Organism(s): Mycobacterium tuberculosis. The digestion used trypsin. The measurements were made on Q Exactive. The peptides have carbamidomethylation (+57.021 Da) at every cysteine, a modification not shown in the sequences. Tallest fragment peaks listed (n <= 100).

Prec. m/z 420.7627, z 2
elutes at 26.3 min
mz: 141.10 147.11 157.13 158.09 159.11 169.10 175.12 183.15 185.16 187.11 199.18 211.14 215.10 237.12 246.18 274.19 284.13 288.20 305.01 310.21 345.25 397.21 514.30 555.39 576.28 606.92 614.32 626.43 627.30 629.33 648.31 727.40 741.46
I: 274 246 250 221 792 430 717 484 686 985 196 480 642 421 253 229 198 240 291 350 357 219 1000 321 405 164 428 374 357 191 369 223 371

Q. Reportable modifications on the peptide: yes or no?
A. Negative.

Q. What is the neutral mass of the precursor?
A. 839.511 Da, where the mass equals 2 times (m/z − 1.00728).

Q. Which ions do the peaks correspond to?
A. y1 = 147.11; a2 = 187.11; b2 = 215.10; y2 = 246.18; internal DAP = 284.13; internal PIV = 310.21; y3 = 345.25; internal DAPI = 397.21; y5 = 555.39; y6 = 626.43; y7 = 741.46

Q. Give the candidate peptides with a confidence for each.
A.
- VDAPIVVK: 99%

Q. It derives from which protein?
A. N5-carboxyaminoimidazole ribonucleotide synthase (purK, P9WHL9), residues 150 to 157.

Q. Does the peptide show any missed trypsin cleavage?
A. Zero.